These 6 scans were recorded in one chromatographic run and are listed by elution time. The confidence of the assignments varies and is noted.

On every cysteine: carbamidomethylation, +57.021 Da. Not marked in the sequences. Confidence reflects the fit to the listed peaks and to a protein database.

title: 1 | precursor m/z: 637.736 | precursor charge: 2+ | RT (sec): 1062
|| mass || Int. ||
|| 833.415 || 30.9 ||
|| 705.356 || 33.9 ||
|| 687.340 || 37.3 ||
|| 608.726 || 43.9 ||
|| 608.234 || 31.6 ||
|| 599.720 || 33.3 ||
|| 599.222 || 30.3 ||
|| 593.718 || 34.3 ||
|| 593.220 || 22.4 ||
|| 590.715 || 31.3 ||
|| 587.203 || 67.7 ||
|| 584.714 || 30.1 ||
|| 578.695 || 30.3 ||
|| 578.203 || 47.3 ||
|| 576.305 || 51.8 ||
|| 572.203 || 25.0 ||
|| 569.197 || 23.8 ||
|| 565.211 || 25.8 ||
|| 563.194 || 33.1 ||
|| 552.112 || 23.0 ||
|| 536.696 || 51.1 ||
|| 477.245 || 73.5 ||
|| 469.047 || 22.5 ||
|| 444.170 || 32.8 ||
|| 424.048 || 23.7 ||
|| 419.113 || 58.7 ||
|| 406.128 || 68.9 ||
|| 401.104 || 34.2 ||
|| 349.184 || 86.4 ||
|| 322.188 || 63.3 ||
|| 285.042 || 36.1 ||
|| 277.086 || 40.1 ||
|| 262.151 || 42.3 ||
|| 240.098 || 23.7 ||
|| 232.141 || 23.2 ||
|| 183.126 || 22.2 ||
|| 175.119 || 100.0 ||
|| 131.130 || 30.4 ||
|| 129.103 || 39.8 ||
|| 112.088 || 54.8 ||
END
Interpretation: QEMQEVQSSR and an iron(III) ion in place of three protons (+52.911 Da), position not fixed by the fragments
Certainty: 90%
Close rivals: none in contention
Organism: Homo sapiens
Fragment matches: 175.119 is y1+; 349.184 is y3+; 477.245 is y4+; 112.088 is Imm-R-NH3; 576.305 is y5+; 262.151 is y2+; 687.340 is y6-H2O+; 705.356 is y6+; 833.415 is y7+; 424.048 is b3-H2O+; 552.112 is b4-H2O+

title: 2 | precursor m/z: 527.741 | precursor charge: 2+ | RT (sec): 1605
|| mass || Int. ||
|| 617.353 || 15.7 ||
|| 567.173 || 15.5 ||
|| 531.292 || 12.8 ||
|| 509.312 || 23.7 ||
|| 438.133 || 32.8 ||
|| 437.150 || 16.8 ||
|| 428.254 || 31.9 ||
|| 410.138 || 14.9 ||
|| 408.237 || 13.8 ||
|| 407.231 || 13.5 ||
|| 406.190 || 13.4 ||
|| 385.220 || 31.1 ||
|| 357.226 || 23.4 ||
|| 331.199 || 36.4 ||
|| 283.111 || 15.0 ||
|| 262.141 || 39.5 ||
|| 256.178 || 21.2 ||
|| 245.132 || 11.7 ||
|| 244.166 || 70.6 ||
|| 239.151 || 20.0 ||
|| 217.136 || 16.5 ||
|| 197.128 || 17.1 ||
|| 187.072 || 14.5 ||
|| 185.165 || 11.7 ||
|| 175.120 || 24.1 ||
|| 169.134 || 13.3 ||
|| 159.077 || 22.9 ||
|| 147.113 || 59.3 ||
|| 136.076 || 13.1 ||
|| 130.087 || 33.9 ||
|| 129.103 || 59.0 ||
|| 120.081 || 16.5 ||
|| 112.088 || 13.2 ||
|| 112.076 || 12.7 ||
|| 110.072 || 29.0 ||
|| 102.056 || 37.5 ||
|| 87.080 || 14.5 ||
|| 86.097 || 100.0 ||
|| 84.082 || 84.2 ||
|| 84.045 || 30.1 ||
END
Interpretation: VREELIDK with an iron(III) ion in place of three protons (+52.911 Da) (unlocalised)
Certainty: 90%
Close rivals: none in contention
Organism: Homo sapiens
Fragment matches: 86.097 is Imm-L/I; 84.082 is Imm-K-NH3; 147.113 is y1+; 129.103 is y1-H2O+; 262.141 is y2+; 102.056 is Imm-E; 130.087 is y1-NH3+; 438.133 is b3+; 84.045 is Imm-E-H2O; 256.178 is b2+; 239.151 is b2-NH3+; 617.353 is y5+; 567.173 is b4+; 410.138 is a3+; 112.088 is Imm-R-NH3

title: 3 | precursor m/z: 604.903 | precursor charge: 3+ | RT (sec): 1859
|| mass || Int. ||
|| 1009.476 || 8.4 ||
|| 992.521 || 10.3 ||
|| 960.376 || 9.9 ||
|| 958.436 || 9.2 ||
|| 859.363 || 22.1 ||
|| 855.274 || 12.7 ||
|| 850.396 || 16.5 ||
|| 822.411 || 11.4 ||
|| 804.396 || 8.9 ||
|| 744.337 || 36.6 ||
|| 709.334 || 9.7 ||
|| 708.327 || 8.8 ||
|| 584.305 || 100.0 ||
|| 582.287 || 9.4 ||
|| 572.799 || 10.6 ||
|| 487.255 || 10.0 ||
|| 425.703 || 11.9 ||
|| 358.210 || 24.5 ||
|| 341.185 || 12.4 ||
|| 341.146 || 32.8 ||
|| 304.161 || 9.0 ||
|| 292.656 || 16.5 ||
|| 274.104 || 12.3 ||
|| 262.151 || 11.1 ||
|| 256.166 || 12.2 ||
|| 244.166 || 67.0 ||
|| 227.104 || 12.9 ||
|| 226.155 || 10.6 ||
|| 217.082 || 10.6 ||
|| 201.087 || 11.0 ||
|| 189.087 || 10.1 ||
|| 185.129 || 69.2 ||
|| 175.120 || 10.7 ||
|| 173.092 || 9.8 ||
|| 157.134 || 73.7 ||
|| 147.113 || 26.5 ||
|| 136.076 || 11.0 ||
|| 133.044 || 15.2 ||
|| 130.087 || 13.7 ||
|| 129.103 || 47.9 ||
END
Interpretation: IAAESSENVDCPENPK, carrying an iron(III) ion in place of three protons (+52.911 Da) at an undetermined site
Certainty: 90%
Close rivals: none in contention
Organism: Homo sapiens
Fragment matches: 584.305 is y5+; 157.134 is a2+; 185.129 is b2+; 244.166 is y2+; 129.103 is y1-H2O+; 744.337 is y6+; 341.146 is internal PEN; 147.113 is y1+; 358.210 is y3+; 859.363 is y7+; 292.656 is y5++; 133.044 is Imm-C(cam); 130.087 is y1-NH3+; 227.104 is internal PE; 855.274 is b8+; 341.185 is y3-NH3+; 256.166 is b3+; 226.155 is y2-H2O+; 217.082 is internal SE; 189.087 is internal SE-CO; 487.255 is y4+; 958.436 is y8+

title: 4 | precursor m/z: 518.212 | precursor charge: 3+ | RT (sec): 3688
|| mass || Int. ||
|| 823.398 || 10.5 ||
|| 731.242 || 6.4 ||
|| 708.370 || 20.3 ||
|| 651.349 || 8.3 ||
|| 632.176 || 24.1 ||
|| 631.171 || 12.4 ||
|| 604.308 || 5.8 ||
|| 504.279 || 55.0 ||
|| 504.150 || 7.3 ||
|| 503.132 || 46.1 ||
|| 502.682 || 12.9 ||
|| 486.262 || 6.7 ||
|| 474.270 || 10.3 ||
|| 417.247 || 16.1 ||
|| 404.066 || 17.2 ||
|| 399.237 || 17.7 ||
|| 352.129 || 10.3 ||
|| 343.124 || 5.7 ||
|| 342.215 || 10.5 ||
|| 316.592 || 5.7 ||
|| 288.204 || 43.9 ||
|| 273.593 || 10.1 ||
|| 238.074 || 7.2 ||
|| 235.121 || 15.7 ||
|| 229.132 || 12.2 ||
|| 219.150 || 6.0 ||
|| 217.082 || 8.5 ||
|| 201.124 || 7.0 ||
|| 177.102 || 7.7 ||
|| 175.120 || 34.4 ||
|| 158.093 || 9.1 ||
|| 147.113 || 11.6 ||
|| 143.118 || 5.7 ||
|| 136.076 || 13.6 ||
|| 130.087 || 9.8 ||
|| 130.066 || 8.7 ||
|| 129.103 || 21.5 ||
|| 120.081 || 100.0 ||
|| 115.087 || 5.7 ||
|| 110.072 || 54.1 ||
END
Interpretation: HPDVEVDGFSELR plus an iron(III) ion in place of three protons (+52.911 Da), site not determined
Certainty: 90%
Close rivals: none in contention
Organism: Homo sapiens
Fragment matches: 120.081 is Imm-F; 504.279 is y4+; 110.072 is Imm-H; 288.204 is y2+; 175.120 is y1+; 708.370 is y6+; 399.237 is y3-H2O+; 417.247 is y3+; 235.121 is b2+; 631.171 is b5+; 823.398 is y7+; 158.093 is y1-NH3+; 217.082 is internal SE; 651.349 is y5+

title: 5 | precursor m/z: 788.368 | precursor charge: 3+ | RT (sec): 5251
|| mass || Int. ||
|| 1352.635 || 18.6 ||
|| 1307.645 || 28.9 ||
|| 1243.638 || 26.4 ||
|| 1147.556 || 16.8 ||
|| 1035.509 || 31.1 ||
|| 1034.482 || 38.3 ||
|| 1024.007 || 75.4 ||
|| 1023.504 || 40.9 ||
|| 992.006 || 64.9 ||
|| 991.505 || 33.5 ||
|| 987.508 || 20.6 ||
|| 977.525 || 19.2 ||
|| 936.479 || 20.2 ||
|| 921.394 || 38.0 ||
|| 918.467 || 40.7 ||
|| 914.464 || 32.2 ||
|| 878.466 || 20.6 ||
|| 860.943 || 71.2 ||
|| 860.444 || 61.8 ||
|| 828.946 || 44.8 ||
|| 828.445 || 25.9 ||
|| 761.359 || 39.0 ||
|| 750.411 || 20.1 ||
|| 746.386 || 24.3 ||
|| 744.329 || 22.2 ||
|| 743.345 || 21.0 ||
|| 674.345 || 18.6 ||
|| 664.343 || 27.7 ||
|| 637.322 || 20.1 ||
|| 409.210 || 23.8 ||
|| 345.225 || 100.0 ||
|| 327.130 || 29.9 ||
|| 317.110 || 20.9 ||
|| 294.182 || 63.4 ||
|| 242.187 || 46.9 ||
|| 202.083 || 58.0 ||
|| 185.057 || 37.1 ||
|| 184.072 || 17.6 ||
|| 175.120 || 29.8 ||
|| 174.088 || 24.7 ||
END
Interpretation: NSDPNDPNREM[Oxidation]VVQLLDDFK selected as M+1
Certainty: 35%
Close rivals: NSDPN[Deamidated]DPNREM[Oxidation]VVQLLDDFK, probability 30%; NSDPNDPN[Deamidated]REM[Oxidation]VVQLLDDFK, probability 20%
Organism: Homo sapiens
Fragment matches, assuming the first: 1024.007 is y17++ iso1; 860.943 is y14++ iso1; 992.006 is y17-CH4SO++ iso1; 294.182 is y2+; 860.444 is y14++; 202.083 is b2+; 828.946 is y14-CH4SO++ iso1; 1023.504 is y17++; 185.057 is b2-NH3+; 991.505 is y17-CH4SO++; 327.130 is internal DPN; 828.445 is y14-CH4SO++; 174.088 is a2+; 746.386 is y12-NH3++; 409.210 is y3+; 317.110 is b3+; 878.466 is y7+; 637.322 is y5+; 750.411 is y6+; 977.525 is y8+; 184.072 is b2-H2O+

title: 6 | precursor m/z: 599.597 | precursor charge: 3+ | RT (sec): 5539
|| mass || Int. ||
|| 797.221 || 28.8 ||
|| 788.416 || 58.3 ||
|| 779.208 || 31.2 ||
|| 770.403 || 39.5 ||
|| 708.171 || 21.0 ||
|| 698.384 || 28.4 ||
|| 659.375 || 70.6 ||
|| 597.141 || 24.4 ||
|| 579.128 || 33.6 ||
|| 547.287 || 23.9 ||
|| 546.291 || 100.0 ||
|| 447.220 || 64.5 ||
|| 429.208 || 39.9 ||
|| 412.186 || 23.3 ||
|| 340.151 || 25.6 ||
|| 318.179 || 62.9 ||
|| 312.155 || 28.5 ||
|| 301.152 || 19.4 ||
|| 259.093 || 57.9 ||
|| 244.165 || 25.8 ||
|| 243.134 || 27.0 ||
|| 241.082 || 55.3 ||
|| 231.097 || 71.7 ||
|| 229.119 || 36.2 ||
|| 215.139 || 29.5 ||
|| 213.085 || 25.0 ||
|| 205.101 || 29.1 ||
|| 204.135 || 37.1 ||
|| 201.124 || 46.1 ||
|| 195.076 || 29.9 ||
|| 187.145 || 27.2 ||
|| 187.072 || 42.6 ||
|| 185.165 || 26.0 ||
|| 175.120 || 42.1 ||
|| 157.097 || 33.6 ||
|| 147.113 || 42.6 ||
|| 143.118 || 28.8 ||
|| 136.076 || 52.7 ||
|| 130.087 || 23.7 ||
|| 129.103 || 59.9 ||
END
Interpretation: EEVGEEAIVELVENGK plus an iron(III) ion in place of three protons (+52.911 Da), site not determined
Certainty: 90%
Close rivals: none in contention
Organism: Homo sapiens
Fragment matches: 546.291 is y5+; 231.097 is a2+; 659.375 is y6+; 447.220 is y4+; 318.179 is y3+; 129.103 is y1-H2O+; 788.416 is y7+; 259.093 is b2+; 241.082 is b2-H2O+; 201.124 is internal EV-CO; 147.113 is y1+; 429.208 is y4-H2O+; 770.403 is y7-H2O+; 204.135 is y2+; 229.119 is internal EV; 579.128 is b5-H2O+; 157.097 is internal VG; 779.208 is b7-H2O+; 215.139 is internal EL-CO; 797.221 is b7+; 243.134 is internal EL; 340.151 is b3-H2O+; 597.141 is b5+; 130.087 is y1-NH3+; 708.171 is b6-H2O+; 301.152 is y3-NH3+

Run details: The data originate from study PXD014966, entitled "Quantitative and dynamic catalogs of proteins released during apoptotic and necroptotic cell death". Species sampled: Homo sapiens. Experimental condition: time: 7 h; method: label-free. The digestion used trypsin. Fragmentation by HCD.